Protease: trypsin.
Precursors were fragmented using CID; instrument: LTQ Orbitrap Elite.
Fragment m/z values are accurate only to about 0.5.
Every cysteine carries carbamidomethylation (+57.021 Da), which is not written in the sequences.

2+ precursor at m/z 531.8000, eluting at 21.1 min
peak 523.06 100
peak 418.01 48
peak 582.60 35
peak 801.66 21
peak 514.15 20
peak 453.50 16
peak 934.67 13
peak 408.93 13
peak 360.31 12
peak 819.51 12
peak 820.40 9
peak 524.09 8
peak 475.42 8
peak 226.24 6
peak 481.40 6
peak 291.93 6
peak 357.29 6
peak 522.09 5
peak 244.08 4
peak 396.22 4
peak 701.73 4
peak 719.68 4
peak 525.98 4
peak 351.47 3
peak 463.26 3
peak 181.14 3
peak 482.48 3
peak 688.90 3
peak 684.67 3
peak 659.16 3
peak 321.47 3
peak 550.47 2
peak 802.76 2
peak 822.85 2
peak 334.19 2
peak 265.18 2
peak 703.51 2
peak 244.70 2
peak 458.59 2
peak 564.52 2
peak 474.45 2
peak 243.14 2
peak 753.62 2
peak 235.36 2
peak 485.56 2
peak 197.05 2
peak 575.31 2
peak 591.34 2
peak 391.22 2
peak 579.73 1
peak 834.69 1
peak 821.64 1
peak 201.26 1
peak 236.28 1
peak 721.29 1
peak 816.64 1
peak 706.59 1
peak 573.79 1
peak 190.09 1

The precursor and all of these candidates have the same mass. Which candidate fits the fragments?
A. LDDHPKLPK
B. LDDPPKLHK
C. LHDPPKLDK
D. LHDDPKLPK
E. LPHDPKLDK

A, namely LDDHPKLPK.

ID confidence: almost certain
Fragment ions:
| m/z | ion |
|---|---|
| 523.06 | precursor-H2O^2+ |
| 418.01 | y7^2+ |
| 582.60 | y5 |
| 801.66 | b7-H2O |
| 408.93 | y7-H2O^2+ |
| 360.31 | y6^2+ |
| 819.51 | b7 |
| 475.42 | y8^2+ |
| 226.24 | y2-H2O |
| 481.40 | b4 |
| 291.93 | y5^2+ |
| 357.29 | y3 |
| 719.68 | y6 |
| 463.26 | b4-H2O |
| 550.47 | a5 |
| 802.76 | b7-H2O 13C |